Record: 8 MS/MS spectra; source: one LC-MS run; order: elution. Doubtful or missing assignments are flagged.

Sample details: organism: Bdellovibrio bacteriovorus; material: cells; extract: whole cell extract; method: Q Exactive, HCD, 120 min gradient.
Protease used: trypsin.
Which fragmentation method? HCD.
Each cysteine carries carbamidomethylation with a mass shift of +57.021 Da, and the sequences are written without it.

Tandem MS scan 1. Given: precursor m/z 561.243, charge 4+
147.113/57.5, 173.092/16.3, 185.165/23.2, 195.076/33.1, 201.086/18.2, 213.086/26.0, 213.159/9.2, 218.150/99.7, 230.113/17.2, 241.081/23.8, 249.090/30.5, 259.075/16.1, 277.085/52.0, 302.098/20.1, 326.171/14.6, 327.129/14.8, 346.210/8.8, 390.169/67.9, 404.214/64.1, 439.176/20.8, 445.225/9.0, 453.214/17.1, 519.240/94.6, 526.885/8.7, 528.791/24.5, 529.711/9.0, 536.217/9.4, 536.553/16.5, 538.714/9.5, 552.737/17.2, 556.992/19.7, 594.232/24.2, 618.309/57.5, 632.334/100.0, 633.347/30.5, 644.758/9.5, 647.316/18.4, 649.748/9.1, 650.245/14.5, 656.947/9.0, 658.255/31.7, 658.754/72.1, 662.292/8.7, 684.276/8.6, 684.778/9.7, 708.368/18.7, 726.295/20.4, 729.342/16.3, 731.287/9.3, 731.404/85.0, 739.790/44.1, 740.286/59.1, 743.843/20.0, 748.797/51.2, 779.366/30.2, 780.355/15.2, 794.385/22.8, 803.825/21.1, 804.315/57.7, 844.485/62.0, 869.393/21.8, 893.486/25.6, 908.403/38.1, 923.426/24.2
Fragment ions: [(147.113, "y1"), (173.092, "internal-EA-28"), (201.086, "internal-EA"), (218.150, "y2"), (230.113, "a2"), (241.081, "b2-17"), (302.098, "internal-DGE"), (327.129, "b3-18"), (404.214, "y4"), (519.240, "y5"), (529.711, "b9-17^2"), (594.232, "b10-17^2"), (618.309, "y6"), (658.255, "b11-18^2"), (658.754, "b11-17^2"), (662.292, "y17^3"), (729.342, "y7-17"), (739.790, "b12-18^2"), (740.286, "b12-17^2"), (743.843, "y12^2"), (748.797, "b12^2"), (803.825, "b13-18^2"), (804.315, "b13-17^2"), (869.393, "y15^2")]
Rank 1: QESCGGHYREEYQVDGEAK [very high, 99%]

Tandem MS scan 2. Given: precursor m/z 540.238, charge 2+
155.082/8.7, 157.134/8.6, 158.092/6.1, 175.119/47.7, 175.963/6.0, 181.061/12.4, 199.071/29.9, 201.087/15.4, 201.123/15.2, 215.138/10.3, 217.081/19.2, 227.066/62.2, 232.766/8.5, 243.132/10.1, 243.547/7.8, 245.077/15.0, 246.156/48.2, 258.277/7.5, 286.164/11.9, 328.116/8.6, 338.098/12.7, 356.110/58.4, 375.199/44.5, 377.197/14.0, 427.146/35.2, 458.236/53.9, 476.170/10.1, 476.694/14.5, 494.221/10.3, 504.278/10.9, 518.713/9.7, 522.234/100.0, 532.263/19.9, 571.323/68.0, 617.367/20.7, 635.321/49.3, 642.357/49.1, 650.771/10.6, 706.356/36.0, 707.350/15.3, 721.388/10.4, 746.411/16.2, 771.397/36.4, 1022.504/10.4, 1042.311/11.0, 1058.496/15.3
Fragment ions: [(158.092, "y1-17"), (175.119, "y1"), (201.087, "internal-EA"), (217.081, "a2"), (227.066, "b2-18"), (245.077, "b2"), (246.156, "y2"), (356.110, "b3-18"), (375.199, "y3"), (427.146, "b4-18"), (458.236, "y4-64"), (522.234, "y4"), (571.323, "y5-64"), (635.321, "y5"), (642.357, "y6-64"), (706.356, "y6"), (771.397, "y7-64")]
Rank 1: EDEALM(ox)EAR [very high, 99%]

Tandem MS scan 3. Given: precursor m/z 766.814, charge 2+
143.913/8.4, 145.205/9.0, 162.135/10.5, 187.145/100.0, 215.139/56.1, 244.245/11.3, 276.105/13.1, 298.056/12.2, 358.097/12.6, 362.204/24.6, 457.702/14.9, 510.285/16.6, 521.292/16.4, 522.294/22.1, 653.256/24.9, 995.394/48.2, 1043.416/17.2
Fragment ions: [(187.145, "a2"), (215.139, "b2"), (362.204, "y3"), (995.394, "y8-64")]
Rank 1: TLMQM(ox)CQDM(ox)SQK [very low, 25%] / TLM(ox)QM(ox)CQDMSQK [very low, 25%] / TLM(ox)QMCQDM(ox)SQK [very low, 5%] / other [low, 45%]

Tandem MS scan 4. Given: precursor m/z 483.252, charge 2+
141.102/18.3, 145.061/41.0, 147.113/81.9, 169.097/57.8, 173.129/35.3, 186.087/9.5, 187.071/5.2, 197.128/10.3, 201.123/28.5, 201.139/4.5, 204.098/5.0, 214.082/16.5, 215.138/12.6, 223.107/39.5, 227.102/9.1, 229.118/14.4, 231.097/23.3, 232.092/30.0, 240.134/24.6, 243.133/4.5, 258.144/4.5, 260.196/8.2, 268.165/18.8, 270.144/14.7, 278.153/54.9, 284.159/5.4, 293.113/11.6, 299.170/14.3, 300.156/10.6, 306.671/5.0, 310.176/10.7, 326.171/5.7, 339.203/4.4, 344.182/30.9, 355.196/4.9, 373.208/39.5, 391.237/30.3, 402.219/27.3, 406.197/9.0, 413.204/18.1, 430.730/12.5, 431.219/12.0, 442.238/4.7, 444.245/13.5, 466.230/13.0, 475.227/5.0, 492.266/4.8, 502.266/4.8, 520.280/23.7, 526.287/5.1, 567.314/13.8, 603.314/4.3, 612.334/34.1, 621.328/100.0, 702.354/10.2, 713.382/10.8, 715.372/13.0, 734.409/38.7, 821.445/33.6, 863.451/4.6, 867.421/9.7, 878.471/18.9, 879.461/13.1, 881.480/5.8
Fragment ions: [(145.061, "b2"), (147.113, "y1"), (173.129, "internal-SL-28"), (197.128, "internal-LT-18"), (201.123, "internal-SL"), (204.098, "a3"), (214.082, "b3-18"), (215.138, "internal-LT"), (231.097, "internal-TE"), (232.092, "b3"), (240.134, "internal-GSL-18"), (243.133, "internal-EI"), (258.144, "internal-GSL"), (278.153, "y2"), (326.171, "internal-LTE-18"), (344.182, "internal-LTE"), (391.237, "y3"), (402.219, "y7-18^2"), (430.730, "y8-18^2"), (431.219, "y8-17^2"), (502.266, "y4-18"), (520.280, "y4"), (603.314, "y5-18"), (621.328, "y5"), (734.409, "y6"), (821.445, "y7"), (878.471, "y8")]
Rank 1: SGSLTEIMK [very high, 99%]

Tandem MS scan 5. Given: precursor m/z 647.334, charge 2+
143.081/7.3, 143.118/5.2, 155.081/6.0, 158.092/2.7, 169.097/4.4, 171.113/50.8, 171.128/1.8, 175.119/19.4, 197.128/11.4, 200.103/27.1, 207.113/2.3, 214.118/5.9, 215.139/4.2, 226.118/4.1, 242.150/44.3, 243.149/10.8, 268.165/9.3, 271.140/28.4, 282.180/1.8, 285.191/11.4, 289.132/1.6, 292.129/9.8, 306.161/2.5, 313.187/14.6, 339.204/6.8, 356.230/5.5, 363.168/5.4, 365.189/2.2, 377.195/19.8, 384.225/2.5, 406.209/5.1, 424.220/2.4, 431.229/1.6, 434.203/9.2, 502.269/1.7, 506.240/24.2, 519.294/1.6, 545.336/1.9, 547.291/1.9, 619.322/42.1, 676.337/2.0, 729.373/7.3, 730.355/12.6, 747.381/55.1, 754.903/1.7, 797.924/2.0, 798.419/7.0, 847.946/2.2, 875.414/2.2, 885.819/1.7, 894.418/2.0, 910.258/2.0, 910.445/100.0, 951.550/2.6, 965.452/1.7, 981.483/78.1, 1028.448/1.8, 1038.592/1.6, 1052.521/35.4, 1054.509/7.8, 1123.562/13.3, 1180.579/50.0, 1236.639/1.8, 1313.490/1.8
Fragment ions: [(143.081, "internal-AA"), (143.118, "a2"), (158.092, "y1-17"), (171.113, "b2"), (175.119, "y1"), (200.103, "internal-GAA"), (214.118, "internal-AAA"), (242.150, "b3"), (271.140, "internal-GAAA"), (285.191, "a4"), (289.132, "y2-17"), (292.129, "internal-YQ"), (306.161, "y2"), (313.187, "b4"), (356.230, "a5"), (363.168, "internal-AYQ"), (365.189, "y6-18^2"), (377.195, "y3"), (384.225, "b5"), (434.203, "internal-AAYQ"), (506.240, "y4"), (519.294, "a6"), (547.291, "b6"), (619.322, "y5"), (729.373, "y6-18"), (730.355, "y6-17"), (747.381, "y6"), (910.445, "y7"), (981.483, "y8"), (1052.521, "y9"), (1123.562, "y10"), (1180.579, "y11")]
Rank 1: IGAAAYQLEAMR [very high, 99%]

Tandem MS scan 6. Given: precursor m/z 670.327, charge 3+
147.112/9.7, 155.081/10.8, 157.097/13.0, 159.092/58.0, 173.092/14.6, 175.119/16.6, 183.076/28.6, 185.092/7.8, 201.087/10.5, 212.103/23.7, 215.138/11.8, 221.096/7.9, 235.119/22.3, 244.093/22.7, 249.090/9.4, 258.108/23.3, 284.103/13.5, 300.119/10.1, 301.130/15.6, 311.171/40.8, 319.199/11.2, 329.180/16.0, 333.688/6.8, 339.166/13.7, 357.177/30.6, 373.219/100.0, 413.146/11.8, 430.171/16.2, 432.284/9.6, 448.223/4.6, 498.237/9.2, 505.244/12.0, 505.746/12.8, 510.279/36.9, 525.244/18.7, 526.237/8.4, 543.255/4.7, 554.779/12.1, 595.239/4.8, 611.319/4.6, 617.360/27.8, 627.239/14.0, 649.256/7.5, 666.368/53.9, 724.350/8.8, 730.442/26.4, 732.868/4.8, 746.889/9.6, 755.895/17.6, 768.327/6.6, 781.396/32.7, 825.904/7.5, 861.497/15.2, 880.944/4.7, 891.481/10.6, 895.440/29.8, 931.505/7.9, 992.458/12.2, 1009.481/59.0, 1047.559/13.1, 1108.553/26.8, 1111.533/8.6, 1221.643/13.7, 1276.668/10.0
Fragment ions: [(147.112, "y1"), (159.092, "W immonium"), (185.092, "b2-64"), (221.096, "a2"), (249.090, "b2"), (319.199, "y3"), (432.284, "y4"), (617.360, "y6"), (730.442, "y7"), (746.889, "y13-18^2"), (755.895, "y13^2"), (861.497, "y8"), (880.944, "y15^2"), (1047.559, "y9"), (1276.668, "y11")]
Rank 1: M(ox)TSYPHTQWMLGQLTAK [very high, 99%]

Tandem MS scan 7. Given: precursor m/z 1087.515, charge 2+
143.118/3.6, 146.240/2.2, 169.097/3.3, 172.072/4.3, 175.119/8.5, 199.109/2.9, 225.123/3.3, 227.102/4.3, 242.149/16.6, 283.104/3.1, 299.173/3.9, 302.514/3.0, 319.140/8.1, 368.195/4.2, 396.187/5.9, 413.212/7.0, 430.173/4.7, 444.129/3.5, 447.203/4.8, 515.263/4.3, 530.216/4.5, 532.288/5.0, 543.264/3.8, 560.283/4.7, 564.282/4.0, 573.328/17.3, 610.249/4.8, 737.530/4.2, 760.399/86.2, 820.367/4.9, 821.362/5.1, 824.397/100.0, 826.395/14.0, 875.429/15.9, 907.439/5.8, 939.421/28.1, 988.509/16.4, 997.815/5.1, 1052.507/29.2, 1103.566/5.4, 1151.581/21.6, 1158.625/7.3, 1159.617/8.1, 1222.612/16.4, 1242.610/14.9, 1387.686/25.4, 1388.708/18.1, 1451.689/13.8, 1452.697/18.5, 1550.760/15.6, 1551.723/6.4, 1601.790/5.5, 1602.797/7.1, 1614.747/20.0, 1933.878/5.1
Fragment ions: [(172.072, "internal-GN"), (175.119, "y1"), (225.123, "b2-17"), (242.149, "b2"), (299.173, "b3"), (319.140, "internal-GNF"), (396.187, "b4-17"), (413.212, "b4"), (532.288, "a5"), (543.264, "b5-17"), (560.283, "b5"), (564.282, "y4"), (760.399, "y6-64"), (820.367, "b7-17"), (824.397, "y6"), (875.429, "y7-64"), (939.421, "y7"), (988.509, "y8-64"), (1052.507, "y8"), (1151.581, "y9"), (1222.612, "y10"), (1387.686, "y12-64"), (1451.689, "y12"), (1452.697, "y12 M+1"), (1614.747, "y13")]
Rank 1: LQGNFYNDAVIDPYM(ox)LER [very high, 99%]

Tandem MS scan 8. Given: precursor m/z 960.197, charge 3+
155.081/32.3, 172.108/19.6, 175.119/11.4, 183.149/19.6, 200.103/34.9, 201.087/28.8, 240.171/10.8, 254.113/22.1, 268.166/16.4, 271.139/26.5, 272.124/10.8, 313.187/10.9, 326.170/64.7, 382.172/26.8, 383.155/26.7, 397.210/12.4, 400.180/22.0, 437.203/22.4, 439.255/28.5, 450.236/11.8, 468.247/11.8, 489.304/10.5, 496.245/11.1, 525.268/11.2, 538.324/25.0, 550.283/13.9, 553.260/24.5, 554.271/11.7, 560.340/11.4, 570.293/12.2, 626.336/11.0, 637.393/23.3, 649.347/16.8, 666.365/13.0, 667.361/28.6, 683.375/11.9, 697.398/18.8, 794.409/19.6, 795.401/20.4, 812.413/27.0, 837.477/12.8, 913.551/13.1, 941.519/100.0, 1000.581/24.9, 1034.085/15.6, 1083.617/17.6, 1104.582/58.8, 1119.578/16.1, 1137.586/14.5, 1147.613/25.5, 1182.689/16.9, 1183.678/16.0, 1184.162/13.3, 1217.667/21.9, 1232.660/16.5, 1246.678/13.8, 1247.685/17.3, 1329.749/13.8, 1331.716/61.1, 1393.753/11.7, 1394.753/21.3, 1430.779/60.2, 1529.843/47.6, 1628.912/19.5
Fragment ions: [(172.108, "a2"), (200.103, "b2"), (201.087, "internal-AE"), (254.113, "b3-17"), (271.139, "b3"), (272.124, "internal-AAE"), (313.187, "internal-VVN"), (326.170, "internal-PID"), (382.172, "b4-18"), (383.155, "b4-17"), (400.180, "b4"), (439.255, "internal-PIDL"), (489.304, "y4"), (496.245, "b5-17"), (538.324, "internal-PIDLV"), (553.260, "b6-17"), (554.271, "internal-PFHAT"), (560.340, "y5"), (570.293, "b6"), (637.393, "internal-PIDLVV"), (666.365, "y11^2"), (683.375, "b7"), (697.398, "y6"), (794.409, "b8-18"), (812.413, "b8"), (941.519, "y8"), (1034.085, "y18^2"), (1104.582, "y9"), (1119.578, "b11-18"), (1137.586, "b11"), (1217.667, "y10"), (1232.660, "b12-18"), (1331.716, "y11"), (1430.779, "y12"), (1529.843, "y13"), (1628.912, "y14")]
Rank 1: QAAELGIEPIDLVVVNLYPFHATLQK [very high, 99%]
Probably mixed in: GPIEQFVM(ox)SGNVLELLR (2+, m/z 959.51): b2 155.081, y1 175.119, b3 268.166, b4 397.210, b5 525.268, y8 913.551, y9 1000.581, y10 1147.613, y11 1246.678, y12 1393.753